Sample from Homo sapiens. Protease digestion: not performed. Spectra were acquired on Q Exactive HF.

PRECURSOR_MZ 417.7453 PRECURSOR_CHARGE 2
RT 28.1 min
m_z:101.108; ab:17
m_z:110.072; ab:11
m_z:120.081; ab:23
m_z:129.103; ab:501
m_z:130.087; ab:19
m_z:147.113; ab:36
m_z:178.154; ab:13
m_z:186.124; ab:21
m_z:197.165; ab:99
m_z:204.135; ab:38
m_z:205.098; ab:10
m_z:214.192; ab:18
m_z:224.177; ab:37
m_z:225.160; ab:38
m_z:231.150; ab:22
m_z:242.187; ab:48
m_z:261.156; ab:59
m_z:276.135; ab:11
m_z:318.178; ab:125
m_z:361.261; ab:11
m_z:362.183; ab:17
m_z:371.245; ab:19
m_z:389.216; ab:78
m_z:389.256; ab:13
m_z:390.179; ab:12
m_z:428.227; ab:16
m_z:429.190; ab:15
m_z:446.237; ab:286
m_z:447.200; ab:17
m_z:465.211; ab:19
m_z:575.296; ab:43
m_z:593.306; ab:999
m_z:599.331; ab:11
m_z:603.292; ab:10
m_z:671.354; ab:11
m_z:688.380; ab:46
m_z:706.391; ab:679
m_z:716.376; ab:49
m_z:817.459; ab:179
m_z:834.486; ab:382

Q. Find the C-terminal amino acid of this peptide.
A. Lysine [K].

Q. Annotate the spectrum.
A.
101.108  a1+
120.081  imm(F)
129.103  y1-H2O+
130.087  y1-NH3+
147.113  y1+
186.124  y2-H2O+
204.135  y2+
205.098  FG internal
214.192  a2+
224.177  b2-H2O+
225.160  b2-NH3+
242.187  b2+
261.156  y3+
276.135  FGA internal
318.178  y4+
361.261  a3+
371.245  b3-H2O+
389.216  y5+
389.256  b3+
446.237  y6+
593.306  y7+
671.354  b8-NH3+
688.380  b8+
706.391  y8+
834.486  precursor+

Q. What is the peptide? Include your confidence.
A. KLFGAGGGK
Reliability: almost certain, 99%

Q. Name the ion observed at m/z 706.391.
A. That's y8+ at m/z 706.391, in other words the last 8 residues (LFGAGGGK), charge 1+.

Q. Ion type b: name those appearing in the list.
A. b2, b3 and b8.

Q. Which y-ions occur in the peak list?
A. y1, y2, y3, y4, y5, y6, y7 and y8.